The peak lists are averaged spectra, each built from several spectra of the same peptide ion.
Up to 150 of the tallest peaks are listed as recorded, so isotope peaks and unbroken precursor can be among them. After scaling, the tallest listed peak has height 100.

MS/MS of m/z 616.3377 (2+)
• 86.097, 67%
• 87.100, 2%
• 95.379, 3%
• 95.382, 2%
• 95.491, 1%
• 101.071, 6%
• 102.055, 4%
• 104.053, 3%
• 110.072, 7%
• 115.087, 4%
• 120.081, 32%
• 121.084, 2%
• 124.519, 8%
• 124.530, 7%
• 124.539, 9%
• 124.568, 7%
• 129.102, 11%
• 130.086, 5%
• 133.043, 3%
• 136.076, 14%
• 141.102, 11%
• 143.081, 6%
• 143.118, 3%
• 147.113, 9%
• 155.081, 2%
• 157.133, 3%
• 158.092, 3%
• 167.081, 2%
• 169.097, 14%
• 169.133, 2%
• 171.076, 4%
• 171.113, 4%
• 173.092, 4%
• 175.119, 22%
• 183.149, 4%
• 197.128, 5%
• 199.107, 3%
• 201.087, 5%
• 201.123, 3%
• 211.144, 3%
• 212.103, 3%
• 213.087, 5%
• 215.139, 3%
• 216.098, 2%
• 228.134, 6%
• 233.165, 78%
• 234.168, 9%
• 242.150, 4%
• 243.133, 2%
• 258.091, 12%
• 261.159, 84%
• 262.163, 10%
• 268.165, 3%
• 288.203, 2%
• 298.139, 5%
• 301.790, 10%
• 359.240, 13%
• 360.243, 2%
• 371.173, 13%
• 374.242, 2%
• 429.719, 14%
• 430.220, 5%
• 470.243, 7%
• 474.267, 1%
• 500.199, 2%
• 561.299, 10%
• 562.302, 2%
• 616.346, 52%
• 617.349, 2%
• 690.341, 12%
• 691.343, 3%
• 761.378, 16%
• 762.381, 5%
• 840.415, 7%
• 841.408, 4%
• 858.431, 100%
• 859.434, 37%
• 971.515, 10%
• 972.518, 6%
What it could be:
#1 IFIPAESDALR | 0.99
Chemical formula: C56H90N14O17; Monoisotopic mass: 1230.6608 Da; Matched intensity: 76%; From protein: Sensor histidine kinase RcsC (rcsC, P0DMC5); Location: 341-351; Organism: Escherichia coli; Order not fixed by the main ion series: I1-F2
Fragment ions:
imm(L/I): 86.097
imm(L/I) isotope: 87.100
imm(E): 102.055
imm(F): 120.081
imm(F) isotope: 121.084
int(PA-CO): 141.102
y1-NH3+: 158.092
int(PA): 169.097
int(AE-CO): 173.092
y1+: 175.119
int(IP-CO): 183.149
int(AE): 201.087
int(IP): 211.144
a2+: 233.165
a2+ isotope: 234.168
b2+: 261.159
b2+ isotope: 262.163
y2+: 288.203
int(PAE): 298.139
y3+: 359.240
y3+ isotope: 360.243
b3+: 374.242
y8++: 429.719
y8++ isotope: 430.220
y4+: 474.267
int(PAESD): 500.199
y5+: 561.299
y5+ isotope: 562.302
precursor++: 616.346
y6+: 690.341
y6+ isotope: 691.343
y7+: 761.378
y7+ isotope: 762.381
y8-H2O+: 840.415
y8-NH3+: 841.408
y8+: 858.431
y8+ isotope: 859.434
y9+: 971.515
y9+ isotope: 972.518

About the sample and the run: The sample analysed here came from Escherichia coli. How were the ions fragmented? By HCD.